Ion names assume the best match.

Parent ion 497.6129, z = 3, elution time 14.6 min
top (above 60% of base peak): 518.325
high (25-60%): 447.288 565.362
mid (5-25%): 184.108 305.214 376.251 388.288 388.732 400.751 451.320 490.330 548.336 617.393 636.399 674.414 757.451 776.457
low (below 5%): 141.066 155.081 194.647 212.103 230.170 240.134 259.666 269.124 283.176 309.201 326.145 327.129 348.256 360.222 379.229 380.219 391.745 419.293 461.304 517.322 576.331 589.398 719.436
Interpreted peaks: cleaved tag (305.21), a1 (348.26), y4-H3PO4++ (360.22), b1 (376.25), y5-H3PO4++ (388.73), a2 (419.29), b2 (447.29), y1 (451.32), a3 (490.33), b3 (518.33), y2-NH3 (548.34), y2 (565.36), a4 (589.40), b4 (617.39), y3 (636.40), b5 (674.41), y4-H3PO4 (719.44), b6-H3PO4 (757.45), y5-H3PO4 (776.46)
Matches:
1. (tmtpro)-AAAVGT(ph)ANK(tmtpro) - 0.99
Modified residues: a TMTpro tag on the N-terminus, phosphorylation on T6 and a TMTpro tag on K9
Formula: C49[13C]14H110N13[15N]4O21P
Error: +1.2 ppm
Explained intensity: 77%
Bonds covered: 8 of 8
Source protein: Vinculin (VCL, P18206)
Species: Homo sapiens
Order not fixed by the main ion series: none

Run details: The material is from Homo sapiens. The sample: strain: RPE1; material: cells; tmt mix: wild type and Cdh1 mutant, barasertib and untreated. Proteins were cut into peptides with trypsin. Mass spectrometer Orbitrap Eclipse, fragmentation HCD.